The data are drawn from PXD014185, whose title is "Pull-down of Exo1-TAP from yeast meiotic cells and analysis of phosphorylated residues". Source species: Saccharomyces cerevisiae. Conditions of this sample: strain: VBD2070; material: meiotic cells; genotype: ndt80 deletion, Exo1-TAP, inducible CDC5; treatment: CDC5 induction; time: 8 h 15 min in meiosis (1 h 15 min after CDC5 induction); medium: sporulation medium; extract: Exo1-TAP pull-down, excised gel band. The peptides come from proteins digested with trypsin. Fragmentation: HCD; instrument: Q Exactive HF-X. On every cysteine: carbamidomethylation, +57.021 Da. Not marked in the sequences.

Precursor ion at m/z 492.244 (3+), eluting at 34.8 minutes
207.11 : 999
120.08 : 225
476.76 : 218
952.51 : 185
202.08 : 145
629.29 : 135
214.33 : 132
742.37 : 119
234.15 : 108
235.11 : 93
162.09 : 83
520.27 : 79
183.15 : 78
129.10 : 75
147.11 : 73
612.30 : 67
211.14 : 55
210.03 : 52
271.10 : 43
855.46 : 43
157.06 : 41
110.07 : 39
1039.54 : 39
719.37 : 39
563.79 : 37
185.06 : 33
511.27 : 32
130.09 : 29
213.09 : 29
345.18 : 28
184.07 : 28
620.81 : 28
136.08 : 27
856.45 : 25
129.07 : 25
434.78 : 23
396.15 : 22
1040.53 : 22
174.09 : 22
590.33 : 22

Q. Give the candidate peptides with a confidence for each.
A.
1. SFNSSPILHEESK (very high, 99%)

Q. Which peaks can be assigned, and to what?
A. 110.07 is H immonium, 120.08 is F immonium, 129.10 is y1-18, 130.09 is y1-17, 147.11 is y1, 174.09 is int. NS-28, 183.15 is int. PI-28, 184.07 is int. NS-18, 202.08 is int. NS, 207.11 is a2, 211.14 is int. PI, 234.15 is y2, 235.11 is b2, 345.18 is y3-18, 396.15 is int. HEE, 476.76 is y8^2+, 511.27 is y9-18^2+, 520.27 is y9^2+, 563.79 is y10^2+, 590.33 is int. PILHE, 612.30 is y11-17^2+, 620.81 is y11^2+, 629.29 is y5, 719.37 is int. PILHEE, 742.37 is y6, 855.46 is y7, 952.51 is y8, 1039.54 is y9